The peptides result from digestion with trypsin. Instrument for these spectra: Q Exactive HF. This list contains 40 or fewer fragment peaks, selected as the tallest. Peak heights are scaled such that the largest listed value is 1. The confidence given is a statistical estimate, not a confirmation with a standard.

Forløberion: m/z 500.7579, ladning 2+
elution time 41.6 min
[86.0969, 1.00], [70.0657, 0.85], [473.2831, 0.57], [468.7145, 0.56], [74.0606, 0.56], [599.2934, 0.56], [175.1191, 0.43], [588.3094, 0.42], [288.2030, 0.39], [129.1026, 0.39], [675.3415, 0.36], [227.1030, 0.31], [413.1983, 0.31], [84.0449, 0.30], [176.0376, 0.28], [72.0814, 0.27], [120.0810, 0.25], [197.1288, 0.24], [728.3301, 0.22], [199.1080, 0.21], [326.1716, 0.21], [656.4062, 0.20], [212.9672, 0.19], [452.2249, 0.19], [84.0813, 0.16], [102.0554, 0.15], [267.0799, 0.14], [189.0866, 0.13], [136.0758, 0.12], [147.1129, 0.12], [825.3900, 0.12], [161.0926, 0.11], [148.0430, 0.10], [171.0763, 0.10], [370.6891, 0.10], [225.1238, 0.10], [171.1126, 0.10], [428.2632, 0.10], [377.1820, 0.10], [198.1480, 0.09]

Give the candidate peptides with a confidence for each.
[-17.0265]-QLTSDGQLR
ID confidence: very strong, 99%

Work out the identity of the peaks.
| m/z | ion |
|---|---|
| 74.0606 | imm. T |
| 84.0449 | a1 |
| 86.0969 | imm. L/I |
| 175.1191 | y1 |
| 197.1288 | a2 |
| 225.1238 | b2 |
| 288.2030 | y2 |
| 326.1716 | b3 |
| 413.1983 | b4 |
| 473.2831 | y4 |
| 588.3094 | y5 |
| 675.3415 | y6 |